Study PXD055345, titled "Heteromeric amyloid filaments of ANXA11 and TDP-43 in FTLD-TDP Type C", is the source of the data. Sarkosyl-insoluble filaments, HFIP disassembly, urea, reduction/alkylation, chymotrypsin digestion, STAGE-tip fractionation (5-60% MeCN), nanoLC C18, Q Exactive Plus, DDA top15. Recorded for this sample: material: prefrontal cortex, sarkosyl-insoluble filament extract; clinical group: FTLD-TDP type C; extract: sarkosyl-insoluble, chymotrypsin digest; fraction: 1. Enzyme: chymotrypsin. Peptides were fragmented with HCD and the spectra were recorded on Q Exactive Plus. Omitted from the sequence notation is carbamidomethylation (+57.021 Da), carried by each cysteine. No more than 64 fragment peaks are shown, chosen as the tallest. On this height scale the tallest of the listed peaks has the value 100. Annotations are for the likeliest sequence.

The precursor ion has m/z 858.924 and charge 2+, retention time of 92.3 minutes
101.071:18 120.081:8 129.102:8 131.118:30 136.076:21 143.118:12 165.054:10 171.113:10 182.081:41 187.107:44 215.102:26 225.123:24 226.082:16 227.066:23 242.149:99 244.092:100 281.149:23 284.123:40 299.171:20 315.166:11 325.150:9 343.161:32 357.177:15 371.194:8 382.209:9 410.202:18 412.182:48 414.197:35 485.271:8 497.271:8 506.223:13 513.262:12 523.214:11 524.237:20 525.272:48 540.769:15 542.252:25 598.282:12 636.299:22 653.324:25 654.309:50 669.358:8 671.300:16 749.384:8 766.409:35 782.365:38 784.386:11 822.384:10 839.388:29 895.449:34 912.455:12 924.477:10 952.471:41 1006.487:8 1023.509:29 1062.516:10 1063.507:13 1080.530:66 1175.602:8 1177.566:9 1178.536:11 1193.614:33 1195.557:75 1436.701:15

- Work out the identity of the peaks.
  182.081 [y1 +Y], 281.149 [y2 +V], 524.237 [y4 +QD], 242.149 [b2 +LQ], 653.324 [b6], 766.409 [b7 +L], 895.449 [b8 +E], 1023.509 [b9 +Q], 1080.530 [b10 +G], 1193.614 [b11 +I], 1436.701 [b13 +QD], 506.223 [y4-H2O], 225.123 [b2-NH3], 636.299 [b6-NH3], 749.384 [b7-NH3], 1006.487 [b9-NH3], 1062.516 [b10-H2O], 1063.507 [b10-NH3], 1175.602 [b11-H2O], 284.123 [int PGE], 299.171 [int QGI], 343.161 [int QDV], 357.177 [int IQD], 371.194 [int EQL], 412.182 [int QPGE], 414.197 [int GIQD], 654.309 [int PGEQLE], 101.071 [imm Q], 136.076 [imm Y]

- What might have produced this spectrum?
  LQPGEQLEQGIQDVY
Certainty: 99%

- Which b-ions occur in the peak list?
  b2, b6, b7, b8, b9, b10, b11 and b13.

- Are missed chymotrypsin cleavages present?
  Total missed: 2 (after L1 and L7).

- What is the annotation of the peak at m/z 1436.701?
  m/z 1436.701 is identified as b13, representing the first 13 residues (LQPGEQLEQGIQD), charge 1+.

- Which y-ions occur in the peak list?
  y1, y2 and y4.